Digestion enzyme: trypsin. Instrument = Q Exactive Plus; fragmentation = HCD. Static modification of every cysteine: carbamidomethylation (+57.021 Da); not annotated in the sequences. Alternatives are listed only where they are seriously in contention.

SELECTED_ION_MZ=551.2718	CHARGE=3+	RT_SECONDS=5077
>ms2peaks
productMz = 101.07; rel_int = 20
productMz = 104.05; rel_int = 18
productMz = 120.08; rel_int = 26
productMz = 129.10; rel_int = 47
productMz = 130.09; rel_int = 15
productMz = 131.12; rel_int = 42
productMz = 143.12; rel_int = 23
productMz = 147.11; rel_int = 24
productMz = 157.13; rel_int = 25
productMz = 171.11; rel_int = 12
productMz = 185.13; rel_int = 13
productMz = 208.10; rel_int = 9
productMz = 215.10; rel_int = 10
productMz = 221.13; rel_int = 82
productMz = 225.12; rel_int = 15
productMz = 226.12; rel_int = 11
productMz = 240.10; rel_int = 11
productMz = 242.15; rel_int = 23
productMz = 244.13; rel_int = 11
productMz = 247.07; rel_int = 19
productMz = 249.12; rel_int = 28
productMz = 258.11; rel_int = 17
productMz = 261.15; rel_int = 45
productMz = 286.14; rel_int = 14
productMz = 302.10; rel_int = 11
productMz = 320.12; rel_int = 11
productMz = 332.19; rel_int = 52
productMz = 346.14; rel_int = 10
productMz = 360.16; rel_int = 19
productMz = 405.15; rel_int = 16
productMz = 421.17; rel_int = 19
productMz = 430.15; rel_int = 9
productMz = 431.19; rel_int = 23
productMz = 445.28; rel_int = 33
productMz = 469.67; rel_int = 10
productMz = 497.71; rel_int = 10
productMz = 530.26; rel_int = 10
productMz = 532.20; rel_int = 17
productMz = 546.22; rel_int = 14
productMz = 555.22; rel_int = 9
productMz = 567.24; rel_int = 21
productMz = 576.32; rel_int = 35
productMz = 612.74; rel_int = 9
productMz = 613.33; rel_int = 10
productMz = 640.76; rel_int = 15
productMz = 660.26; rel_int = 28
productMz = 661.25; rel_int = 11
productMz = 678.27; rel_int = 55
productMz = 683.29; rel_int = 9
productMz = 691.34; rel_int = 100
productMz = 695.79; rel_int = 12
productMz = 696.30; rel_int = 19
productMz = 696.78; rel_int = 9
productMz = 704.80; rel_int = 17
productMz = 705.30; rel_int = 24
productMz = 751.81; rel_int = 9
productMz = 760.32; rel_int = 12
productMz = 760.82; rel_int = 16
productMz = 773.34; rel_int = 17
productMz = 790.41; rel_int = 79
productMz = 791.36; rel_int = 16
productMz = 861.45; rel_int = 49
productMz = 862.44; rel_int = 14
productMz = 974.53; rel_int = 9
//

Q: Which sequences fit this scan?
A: TFGDEQLAVDMLANK
Confidence: confident

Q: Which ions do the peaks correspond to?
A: 101.07: Q immonium; 104.05: M immonium; 120.08: F immonium; 129.10: y1-H2O; 130.09: y1-NH3; 143.12: int AV-CO; 147.11: y1; 157.13: int LA-CO; 171.11: int AV; 185.13: int LA; 215.10: int VD; 221.13: a2; 240.10: int EQ-H2O; 242.15: int QL; 244.13: y2-NH3; 247.07: int DM; 249.12: b2; 258.11: int EQ; 261.15: y2; 286.14: int AVD; 302.10: int GDE; 320.12: int FGD; 332.19: y3; 346.14: int VDM; 360.16: int DML; 421.17: b4; 430.15: int GDEQ; 431.19: int DMLA; 445.28: y4; 532.20: b5-H2O; 576.32: y5; 660.26: b6-H2O; 678.27: b6; 691.34: y6; 773.34: b7-H2O; 790.41: y7; 791.36: b7; 861.45: y8; 974.53: y9

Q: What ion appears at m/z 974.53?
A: Ion y9 is the peak at m/z 974.53: the last 9 residues (LAVDMLANK), charge 1+.

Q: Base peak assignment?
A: Ion: y6. m/z: 691.34. Corresponds to the last 6 residues (DMLANK), charge 1+.